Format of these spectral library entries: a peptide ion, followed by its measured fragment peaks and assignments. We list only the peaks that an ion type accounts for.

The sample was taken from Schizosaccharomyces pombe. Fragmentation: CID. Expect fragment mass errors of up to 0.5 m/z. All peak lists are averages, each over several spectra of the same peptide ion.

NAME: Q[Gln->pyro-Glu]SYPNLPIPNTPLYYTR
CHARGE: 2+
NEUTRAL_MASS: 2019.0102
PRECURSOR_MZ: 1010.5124
Peak m/z	I	annotation
573.00	347	b_5
686.20	5127	b_6
687.20	751	b_6 isotope
829.80	3967	y_14(2+)
878.20	299	b_8-18
896.10	9609	b_8
913.20	328	y_7
946.40	814	y_16-18(2+) or y_16-17(2+)
965.30	943	a_9
1124.40	10000	y_9
1125.50	2336	y_9 isotope
1334.50	3845	y_11
1335.40	1194	y_11 isotope
Confidence: 99%

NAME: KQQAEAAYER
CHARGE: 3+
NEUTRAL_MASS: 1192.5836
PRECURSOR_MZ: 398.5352
Peak m/z	I	annotation
175.10	904	y_1
234.10	1345	y_3(2+)
269.70	1954	y_4(2+)
293.20	1907	b_5(2+)
304.20	1724	y_2
305.30	2446	y_5(2+)
328.70	2570	b_6(2+)
357.20	420	a_3
364.20	7375	b_7(2+)
392.60	2012	p-18(3+)
445.80	1391	b_8(2+)
456.20	804	b_4
467.20	10000	y_3
468.30	320	y_3 isotope
538.30	3210	y_4
539.40	275	y_4 isotope
585.20	2206	b_5
609.30	2657	y_5
656.30	2299	b_6
727.40	926	b_7
Confidence: 99%

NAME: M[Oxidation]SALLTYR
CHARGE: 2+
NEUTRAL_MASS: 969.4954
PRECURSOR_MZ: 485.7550
Peak m/z	I	annotation
175.10	388	y_1
235.10	1155	b_2
288.20	412	b_3-18
306.10	917	b_3
338.10	652	y_2
401.20	344	b_4-18
419.20	742	b_4
439.30	2251	y_3
440.20	372	y_3 isotope
476.80	10000	p-18(2+)
532.30	494	b_5
552.30	3010	y_4
553.30	389	y_4 isotope
615.30	305	b_6-18
665.50	2832	y_5
666.40	457	y_5 isotope
736.40	1375	y_6
737.30	254	y_6 isotope
823.40	287	y_7
Confidence: 99%